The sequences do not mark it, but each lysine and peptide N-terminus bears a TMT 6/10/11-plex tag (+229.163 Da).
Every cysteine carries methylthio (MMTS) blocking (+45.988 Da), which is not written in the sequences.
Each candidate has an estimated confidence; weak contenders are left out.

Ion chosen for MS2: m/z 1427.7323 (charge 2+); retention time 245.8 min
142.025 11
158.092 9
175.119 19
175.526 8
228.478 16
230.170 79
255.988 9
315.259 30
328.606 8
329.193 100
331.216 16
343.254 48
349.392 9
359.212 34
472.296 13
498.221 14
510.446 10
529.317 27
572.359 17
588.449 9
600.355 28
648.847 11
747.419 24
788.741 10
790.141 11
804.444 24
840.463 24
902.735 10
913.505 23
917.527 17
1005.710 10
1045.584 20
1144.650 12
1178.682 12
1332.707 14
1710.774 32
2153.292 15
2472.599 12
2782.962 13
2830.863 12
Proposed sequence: ELGAFGLQVPSELGGVGLCNTQYAR
How sure: good
Could also be: none close
Elemental formula: C122[13C]4H201N32[15N]O38S2
Precursor mass error: +5.1 ppm
Bond coverage: 10 of 24
Species: Oryctolagus cuniculus
Order not shown by the fragments: P10-A24
Peaks accounted for:
- 158.092: y1-NH3
- 175.119: y1
- 230.170: intact tag
- 331.216: a1
- 359.212: b1
- 472.296: b2
- 529.317: b3
- 572.359: a4
- 600.355: b4
- 747.419: b5
- 804.444: b6
- 917.527: b7
- 1045.584: b8
- 1144.650: b9
- 1710.774: y16

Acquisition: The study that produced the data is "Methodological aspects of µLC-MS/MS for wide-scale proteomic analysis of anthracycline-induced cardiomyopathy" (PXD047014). The sample originates from Oryctolagus cuniculus. LV myocardium lysed in SDC/urea, TCEP/MMTS, acetone precipitation, Lys-C/trypsin digestion, TMT 10-plex labelling and pooling, high-pH reversed-phase fractionation, microflow (HALO C18, 1 mm) or nanoflow LC on Q Exactive Plus, positive mode MS2. Recorded for this sample: strain: New Zealand White; material: left ventricular myocardium; tmt channels: daunorubicin-treated and saline control, 3 animals each. The proteins were cleaved with trypsin. For these spectra the fragmentation method was HCD.